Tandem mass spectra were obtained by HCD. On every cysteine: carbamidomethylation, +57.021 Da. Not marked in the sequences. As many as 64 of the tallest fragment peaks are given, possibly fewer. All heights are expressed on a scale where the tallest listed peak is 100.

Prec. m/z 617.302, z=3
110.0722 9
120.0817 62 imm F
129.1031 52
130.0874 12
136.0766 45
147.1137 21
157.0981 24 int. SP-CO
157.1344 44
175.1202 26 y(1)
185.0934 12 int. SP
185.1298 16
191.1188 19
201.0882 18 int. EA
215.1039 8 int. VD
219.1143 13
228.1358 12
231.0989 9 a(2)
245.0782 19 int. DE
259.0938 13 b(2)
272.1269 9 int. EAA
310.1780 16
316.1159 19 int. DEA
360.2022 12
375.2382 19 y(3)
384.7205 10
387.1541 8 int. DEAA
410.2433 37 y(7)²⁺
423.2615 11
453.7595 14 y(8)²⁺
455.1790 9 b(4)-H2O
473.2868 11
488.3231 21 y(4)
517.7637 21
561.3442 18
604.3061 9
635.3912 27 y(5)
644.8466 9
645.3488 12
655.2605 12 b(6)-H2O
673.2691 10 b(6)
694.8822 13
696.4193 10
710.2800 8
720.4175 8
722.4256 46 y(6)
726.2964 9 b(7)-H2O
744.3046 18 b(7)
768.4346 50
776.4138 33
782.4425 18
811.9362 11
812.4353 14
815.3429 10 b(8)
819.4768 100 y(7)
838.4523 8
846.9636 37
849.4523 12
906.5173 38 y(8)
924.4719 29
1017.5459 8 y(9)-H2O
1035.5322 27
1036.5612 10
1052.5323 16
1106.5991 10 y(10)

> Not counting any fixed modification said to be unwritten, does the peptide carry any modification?
None to report.

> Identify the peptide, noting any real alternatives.
EEVDEAAAESPSFLSLR
Assignment confidence: firm

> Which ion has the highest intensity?
The ion y(7) accounts for m/z 819.4768: the last 7 residues (PSFLSLR), charge 1+.

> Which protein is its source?
Cytoplasmic protein NCK2 (NCK2, O43639), residues 167 to 183.

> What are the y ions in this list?
y1, y3, y4, y5, y6, y7, y8 and y10.